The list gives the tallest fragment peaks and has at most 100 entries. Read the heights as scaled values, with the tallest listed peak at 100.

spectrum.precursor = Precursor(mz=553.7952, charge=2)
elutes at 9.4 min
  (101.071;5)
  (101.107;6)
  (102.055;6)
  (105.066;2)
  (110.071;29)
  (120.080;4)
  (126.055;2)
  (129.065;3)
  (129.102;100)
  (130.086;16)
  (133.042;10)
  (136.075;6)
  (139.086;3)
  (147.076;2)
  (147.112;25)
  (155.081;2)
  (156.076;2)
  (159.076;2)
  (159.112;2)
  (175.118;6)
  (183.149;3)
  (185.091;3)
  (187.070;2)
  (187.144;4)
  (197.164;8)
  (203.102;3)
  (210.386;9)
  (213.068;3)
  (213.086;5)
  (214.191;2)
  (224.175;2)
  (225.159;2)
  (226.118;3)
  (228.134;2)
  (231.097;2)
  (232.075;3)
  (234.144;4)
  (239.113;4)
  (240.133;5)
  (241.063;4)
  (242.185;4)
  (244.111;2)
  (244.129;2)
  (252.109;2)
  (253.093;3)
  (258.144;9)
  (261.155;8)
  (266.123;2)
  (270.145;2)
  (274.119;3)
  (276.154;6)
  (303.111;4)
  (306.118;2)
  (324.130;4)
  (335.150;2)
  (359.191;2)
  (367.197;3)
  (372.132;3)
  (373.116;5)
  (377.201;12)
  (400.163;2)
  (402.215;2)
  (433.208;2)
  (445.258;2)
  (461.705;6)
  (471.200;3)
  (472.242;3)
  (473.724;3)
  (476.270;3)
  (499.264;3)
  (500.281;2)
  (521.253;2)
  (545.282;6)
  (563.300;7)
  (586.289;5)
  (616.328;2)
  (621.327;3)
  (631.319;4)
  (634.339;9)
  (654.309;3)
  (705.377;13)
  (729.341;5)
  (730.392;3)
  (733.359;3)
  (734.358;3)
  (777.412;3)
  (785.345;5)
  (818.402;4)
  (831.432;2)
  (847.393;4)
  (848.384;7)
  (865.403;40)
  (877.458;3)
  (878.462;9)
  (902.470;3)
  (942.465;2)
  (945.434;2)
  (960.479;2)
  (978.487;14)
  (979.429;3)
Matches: {"KIC(cam)AASVTEK": 0.99}
Monoisotopic mass: 1105.5801 Da | Mass error: -3.9 ppm | Explained intensity: 56% | Bonds covered: 9 of 9 | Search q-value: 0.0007 | From protein: Collagen alpha-4(VI) chain-like isoform X1 (LOC116298306, A0A6P8I1Z3) | Measured neutral mass: 1105.576 Da
Labelled peaks:
y1 147.112
y2 276.154
y3 377.201
y4 476.270
y5 563.300
y6 634.339
y7 705.377
y8 865.403
y8 2+ 433.208
y9 978.487
b2 242.185
b3 402.215
b6 631.319
b7 730.392
b8 831.432
b9 960.479
y1-H2O 129.102
y1-NH3 130.086
y2-H2O 258.144
y3-H2O 359.191
y6-H2O 616.328
y8-H2O 847.393
y8-NH3 848.384
b2-H2O 224.175
b2-NH3 225.159
b9-H2O 942.465
a1 101.107
a2 214.191
p-NH3 2+ 545.282
internal-C(cam)AA 303.111
imm E 102.055
imm C(cam) 133.042

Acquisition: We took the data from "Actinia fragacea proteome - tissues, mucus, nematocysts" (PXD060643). The sample comes from Actinia fragacea. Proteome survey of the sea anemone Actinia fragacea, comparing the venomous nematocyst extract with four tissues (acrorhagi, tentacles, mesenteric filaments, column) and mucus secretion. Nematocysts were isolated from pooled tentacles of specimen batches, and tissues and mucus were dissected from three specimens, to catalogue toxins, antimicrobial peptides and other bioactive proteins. Experimental condition: extract: SDT buffer protein extract, trypsin digest. Protease used: trypsin. Setup: Q Exactive HF, HCD.